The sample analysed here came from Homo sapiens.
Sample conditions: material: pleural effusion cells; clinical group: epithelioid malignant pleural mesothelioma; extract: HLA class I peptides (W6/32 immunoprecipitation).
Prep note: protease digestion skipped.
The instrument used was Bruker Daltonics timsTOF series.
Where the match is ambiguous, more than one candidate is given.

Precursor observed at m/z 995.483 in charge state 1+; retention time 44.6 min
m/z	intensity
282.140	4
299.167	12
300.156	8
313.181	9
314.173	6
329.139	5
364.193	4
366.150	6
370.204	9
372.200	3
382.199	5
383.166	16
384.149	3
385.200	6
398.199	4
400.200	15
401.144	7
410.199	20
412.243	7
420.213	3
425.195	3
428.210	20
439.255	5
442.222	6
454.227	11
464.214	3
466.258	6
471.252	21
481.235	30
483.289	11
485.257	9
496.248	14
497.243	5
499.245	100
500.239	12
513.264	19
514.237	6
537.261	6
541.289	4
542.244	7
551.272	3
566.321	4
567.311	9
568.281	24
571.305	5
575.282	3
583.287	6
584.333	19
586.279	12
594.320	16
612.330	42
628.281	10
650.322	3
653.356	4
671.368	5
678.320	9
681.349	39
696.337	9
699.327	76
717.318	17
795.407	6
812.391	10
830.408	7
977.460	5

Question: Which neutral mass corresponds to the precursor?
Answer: 994.476 Da [(m/z − 1.00728) × 1].

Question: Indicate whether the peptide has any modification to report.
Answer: None to report.

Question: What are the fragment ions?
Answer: 497.243 y4, 568.281 y5, 696.337 y6, 795.407 y7, 300.156 b3, 428.210 b4, 499.245 b5, 612.330 b6, 830.408 b8, 366.150 y3-H2O, 678.320 y6-H2O, 410.199 b4-H2O, 481.235 b5-H2O, 594.320 b6-H2O, 681.349 b7-H2O, 812.391 b8-H2O, 471.252 a5, 584.333 a6, 977.460 precursor-H2O, 299.167 internal-AVQ, 313.181 internal-QAI, 370.204 internal-AVQA

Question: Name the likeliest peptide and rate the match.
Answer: EAVQAISMF
Probability: 0.99

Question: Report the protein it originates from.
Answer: Heterogeneous nuclear ribonucleoprotein M (HNRNPM, P52272), residues 256 to 264; the same sequence is also encoded elsewhere (other genes: 1).